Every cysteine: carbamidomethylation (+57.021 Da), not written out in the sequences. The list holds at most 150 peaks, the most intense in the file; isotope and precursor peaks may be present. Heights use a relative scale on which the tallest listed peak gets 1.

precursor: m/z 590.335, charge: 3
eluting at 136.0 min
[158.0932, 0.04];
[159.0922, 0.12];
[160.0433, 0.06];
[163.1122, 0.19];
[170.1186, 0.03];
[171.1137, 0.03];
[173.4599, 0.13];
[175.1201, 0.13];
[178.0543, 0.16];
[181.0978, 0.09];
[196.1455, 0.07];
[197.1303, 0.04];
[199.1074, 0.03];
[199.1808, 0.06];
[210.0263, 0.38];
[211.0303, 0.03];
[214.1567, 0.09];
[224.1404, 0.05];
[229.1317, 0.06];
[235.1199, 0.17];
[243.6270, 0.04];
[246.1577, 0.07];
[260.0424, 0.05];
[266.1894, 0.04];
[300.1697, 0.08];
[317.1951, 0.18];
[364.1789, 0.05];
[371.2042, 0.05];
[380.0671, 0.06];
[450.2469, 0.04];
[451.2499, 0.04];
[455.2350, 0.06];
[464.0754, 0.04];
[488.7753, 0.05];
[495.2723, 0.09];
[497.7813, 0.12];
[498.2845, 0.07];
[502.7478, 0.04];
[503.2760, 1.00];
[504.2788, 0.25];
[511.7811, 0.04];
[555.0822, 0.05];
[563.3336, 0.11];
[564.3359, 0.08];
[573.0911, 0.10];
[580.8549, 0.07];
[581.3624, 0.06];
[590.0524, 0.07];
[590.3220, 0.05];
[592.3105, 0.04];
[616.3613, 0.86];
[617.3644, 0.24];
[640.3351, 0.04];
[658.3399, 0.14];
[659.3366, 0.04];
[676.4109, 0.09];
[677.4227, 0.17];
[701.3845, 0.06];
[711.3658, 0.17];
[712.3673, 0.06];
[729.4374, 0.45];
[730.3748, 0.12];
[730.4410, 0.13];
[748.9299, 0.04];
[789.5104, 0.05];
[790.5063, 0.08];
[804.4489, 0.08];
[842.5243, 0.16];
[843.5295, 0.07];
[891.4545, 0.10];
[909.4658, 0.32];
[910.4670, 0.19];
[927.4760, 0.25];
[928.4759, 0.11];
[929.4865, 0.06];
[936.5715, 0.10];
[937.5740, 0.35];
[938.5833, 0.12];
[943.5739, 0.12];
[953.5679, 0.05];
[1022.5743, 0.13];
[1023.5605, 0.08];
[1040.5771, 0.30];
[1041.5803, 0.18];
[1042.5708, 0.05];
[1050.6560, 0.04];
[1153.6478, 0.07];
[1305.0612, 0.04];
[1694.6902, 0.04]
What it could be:
  HPFLYAPTILLWAAR (99%)
PTMs: none; Formula: C88H129N21O18; Bonds covered: 11 of 14; Species: Homo sapiens
Labelled peaks: 158.0932 -> y1-NH3, 159.0922 -> immonium W, 171.1137 -> int. PT-CO, 175.1201 -> y1, 181.0978 -> int. PT-H2O, 199.1074 -> int. PT, 229.1317 -> y2-NH3, 235.1199 -> b2, 243.6270 -> y4-NH3^2, 246.1577 -> y2, 300.1697 -> y3-NH3, 317.1951 -> y3, 364.1789 -> b3-H2O, 455.2350 -> b8-H2O^2, 495.2723 -> b4, 503.2760 -> y4, 504.2788 -> y4 13C, 511.7811 -> b9-H2O^2, 616.3613 -> y5, 617.3644 -> y5 13C, 640.3351 -> b5-H2O, 658.3399 -> b5, 711.3658 -> b6-H2O, 712.3673 -> b6-H2O 13C, 729.4374 -> y6, 730.4410 -> y6 13C, 842.5243 -> y7, 843.5295 -> y7 13C, 909.4658 -> b8-H2O, 910.4670 -> b8-H2O 13C, 927.4760 -> b8, 928.4759 -> b8 13C, 929.4865 -> b8 13C2, 943.5739 -> y8, 1153.6478 -> b10

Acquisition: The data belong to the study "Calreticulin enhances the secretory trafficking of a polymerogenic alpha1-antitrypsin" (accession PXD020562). Species sampled: Homo sapiens. Conditions of this sample: strain: Huh7.5; material: hepatoma cells; treatment: transfected with eYFP-ATZ; extract: GFP-Trap pull-down of eYFP-ATZ. The peptides come from proteins digested with trypsin. Fragmentation method: HCD.